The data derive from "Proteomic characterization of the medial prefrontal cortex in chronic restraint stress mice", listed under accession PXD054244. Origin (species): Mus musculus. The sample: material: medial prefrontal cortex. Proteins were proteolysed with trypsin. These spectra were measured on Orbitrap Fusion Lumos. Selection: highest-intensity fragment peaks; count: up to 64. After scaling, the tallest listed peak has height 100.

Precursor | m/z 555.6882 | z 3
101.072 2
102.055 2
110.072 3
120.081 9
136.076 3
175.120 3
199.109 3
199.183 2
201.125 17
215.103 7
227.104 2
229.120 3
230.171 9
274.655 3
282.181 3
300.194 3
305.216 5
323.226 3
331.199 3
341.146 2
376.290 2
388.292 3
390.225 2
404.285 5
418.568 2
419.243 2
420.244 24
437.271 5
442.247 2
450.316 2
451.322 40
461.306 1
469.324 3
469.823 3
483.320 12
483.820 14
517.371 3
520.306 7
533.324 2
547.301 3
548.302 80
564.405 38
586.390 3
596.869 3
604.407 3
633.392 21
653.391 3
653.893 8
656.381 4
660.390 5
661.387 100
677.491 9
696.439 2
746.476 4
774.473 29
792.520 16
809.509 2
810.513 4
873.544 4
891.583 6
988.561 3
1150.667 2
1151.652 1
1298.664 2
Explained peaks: b3 661.39, b2 548.30, y1 451.32, y2 564.41, b4 774.47, b1 420.24, a3 633.39, internal-DL-28 201.13, y4 792.52, y3 677.49, a2 520.31, internal-VD 215.10, y5 891.58, cleaved tag 305.22, a4 746.48, b5 873.54, internal-DL 229.12, b6 988.56, immonium Q 101.07
Peptide: (+304.21)-DQLIVDLLK(+304.21) (0.99)
Molecular formula: C64[13C]14H135N13[15N]4O21
Bond coverage: 8 of 8
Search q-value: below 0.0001
Protein match: L-lactate dehydrogenase (Ldha, Q3THB4)
Organism: Mus musculus
Neutral mass: 1664.043 Da
Stretches of unproven order: none